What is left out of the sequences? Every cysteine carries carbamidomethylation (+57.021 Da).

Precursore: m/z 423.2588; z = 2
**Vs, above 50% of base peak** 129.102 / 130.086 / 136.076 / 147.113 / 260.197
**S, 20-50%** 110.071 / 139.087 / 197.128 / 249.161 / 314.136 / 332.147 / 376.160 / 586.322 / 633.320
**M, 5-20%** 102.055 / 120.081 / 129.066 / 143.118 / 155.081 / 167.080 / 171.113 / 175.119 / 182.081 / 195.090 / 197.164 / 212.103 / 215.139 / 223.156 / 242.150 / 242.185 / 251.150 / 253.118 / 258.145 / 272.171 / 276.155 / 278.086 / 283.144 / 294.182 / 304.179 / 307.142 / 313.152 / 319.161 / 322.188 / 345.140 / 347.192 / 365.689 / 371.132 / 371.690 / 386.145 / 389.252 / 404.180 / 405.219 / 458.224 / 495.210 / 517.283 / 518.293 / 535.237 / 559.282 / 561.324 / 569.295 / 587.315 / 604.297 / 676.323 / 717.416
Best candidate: KLQTDIK
ID confidence: 0.65
Alternative assignments: KELNTLK (0.20)
Ions assigned for the leading candidate:
- y1, 147.113
- y1-H2O, 129.102
- y2, 260.197
- y1-NH3, 130.086
- b5, 586.322
- y6, 717.416
- b2, 242.185
- internal QTD, 345.140
- b5-NH3, 569.295
- internal LQTD, 458.224
Probably co-isolated: HGHYPNTIAEK/3 at m/z 422.88, with y2 276.155, b3 332.147, y3 347.192, b4 495.210, y5 561.324

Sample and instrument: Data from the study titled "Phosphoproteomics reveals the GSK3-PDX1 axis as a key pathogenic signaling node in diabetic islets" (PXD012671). The study covers Homo sapiens and Mus musculus. Sample details: material: pancreatic islets. Proteins were cut into peptides with trypsin. MS2 spectra: HCD, acquired on Q Exactive.